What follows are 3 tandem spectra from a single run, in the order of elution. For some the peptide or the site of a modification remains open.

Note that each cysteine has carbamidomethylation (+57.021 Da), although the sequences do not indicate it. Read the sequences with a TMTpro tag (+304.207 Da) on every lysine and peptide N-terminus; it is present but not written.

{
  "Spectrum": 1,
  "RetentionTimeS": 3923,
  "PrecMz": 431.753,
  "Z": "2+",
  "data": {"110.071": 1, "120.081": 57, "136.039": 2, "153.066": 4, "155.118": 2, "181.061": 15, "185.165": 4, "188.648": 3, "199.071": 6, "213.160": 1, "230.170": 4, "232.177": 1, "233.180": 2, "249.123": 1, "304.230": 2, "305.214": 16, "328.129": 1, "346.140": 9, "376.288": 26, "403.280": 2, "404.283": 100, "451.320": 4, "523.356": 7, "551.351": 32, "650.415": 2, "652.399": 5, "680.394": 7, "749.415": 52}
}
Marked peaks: none
Possible identities: none found

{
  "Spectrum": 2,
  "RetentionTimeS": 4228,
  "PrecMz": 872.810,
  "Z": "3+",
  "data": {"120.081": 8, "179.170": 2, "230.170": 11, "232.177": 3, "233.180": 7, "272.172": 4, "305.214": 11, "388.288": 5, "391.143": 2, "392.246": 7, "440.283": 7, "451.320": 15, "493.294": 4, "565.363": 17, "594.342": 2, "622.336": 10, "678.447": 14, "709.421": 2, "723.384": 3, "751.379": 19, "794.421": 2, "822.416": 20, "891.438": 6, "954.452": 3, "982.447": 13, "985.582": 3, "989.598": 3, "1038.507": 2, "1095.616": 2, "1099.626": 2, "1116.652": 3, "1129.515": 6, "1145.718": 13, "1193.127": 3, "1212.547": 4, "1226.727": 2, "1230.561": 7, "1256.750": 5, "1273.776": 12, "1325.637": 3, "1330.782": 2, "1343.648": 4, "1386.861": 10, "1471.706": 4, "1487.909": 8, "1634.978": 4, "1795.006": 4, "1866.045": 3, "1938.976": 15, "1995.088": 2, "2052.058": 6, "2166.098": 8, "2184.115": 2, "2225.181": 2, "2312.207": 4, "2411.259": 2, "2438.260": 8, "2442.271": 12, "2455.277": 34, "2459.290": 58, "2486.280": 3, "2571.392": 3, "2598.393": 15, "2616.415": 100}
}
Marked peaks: none
Possible identities: no confident match

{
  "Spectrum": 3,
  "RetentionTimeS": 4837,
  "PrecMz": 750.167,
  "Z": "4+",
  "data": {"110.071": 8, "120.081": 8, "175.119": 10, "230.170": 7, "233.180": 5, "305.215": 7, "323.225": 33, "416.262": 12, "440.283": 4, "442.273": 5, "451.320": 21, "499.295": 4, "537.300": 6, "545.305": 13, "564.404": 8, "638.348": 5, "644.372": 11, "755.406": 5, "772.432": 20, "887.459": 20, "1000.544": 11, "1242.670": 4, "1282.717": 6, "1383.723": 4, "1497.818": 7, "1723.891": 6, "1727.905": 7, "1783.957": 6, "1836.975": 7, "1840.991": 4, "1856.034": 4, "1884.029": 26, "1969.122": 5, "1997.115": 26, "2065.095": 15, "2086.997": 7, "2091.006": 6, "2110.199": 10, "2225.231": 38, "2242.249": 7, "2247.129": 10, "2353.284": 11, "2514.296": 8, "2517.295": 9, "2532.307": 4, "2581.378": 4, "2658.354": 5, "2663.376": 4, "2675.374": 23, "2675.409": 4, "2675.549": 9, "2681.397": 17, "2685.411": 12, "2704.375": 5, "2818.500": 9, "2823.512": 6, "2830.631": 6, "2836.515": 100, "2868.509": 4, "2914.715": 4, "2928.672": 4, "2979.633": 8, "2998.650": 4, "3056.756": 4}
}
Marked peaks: none
Possible identities: unknown

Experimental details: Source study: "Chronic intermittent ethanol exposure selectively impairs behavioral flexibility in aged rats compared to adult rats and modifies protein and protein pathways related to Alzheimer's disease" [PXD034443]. Organism of origin: Rattus norvegicus. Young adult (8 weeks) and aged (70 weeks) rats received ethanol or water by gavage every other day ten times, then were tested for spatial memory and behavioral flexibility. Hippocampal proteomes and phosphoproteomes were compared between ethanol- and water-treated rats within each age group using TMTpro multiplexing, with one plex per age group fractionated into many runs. Experimental condition: material: hippocampus; time: aged (70 weeks old at start); tmt mix: ethanol gavage and water gavage rats; fraction: 12. For digestion, trypsin was used. The spectra were recorded on Q Exactive HF.